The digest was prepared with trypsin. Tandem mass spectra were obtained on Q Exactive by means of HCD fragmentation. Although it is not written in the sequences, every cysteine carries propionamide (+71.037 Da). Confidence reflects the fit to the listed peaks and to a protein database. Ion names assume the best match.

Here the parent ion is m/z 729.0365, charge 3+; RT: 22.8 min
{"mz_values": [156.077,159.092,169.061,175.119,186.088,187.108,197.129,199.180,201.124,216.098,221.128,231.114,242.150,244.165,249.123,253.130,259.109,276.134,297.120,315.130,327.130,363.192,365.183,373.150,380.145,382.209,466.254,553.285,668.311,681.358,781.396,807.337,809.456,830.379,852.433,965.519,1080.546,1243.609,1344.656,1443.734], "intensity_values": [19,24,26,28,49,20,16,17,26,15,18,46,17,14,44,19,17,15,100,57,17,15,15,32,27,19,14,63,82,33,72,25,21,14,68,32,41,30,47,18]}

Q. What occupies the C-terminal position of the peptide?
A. Histidine, H.

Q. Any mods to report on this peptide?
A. No, nothing to report.

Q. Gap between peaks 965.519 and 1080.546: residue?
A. The spacing comes out at 115.027. That corresponds to aspartate (D), residue mass 115.027.

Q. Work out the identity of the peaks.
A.
156.077: y1
169.061: b2-H2O
186.088: internal-GQ
187.108: internal-SV
201.124: internal-VT
216.098: internal-QS
242.150: internal-QI
253.130: y2
297.120: b3-H2O
315.130: b3
380.145: internal-TYD
466.254: y4
553.285: y5
668.311: y6
781.396: y7
852.433: y8
965.519: y9
1080.546: y10
1243.609: y11
1344.656: y12
1443.734: y13

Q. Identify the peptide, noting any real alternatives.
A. EGQIQSVVTYDLALDSGRPH, probability 99%

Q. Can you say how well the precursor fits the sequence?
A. The error is +3.0 ppm relative to the theoretical m/z of 729.0343.

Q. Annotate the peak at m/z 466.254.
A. Peak m/z 466.254 -> y4: the last 4 residues (GRPH), charge 1+.

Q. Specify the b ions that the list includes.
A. b3.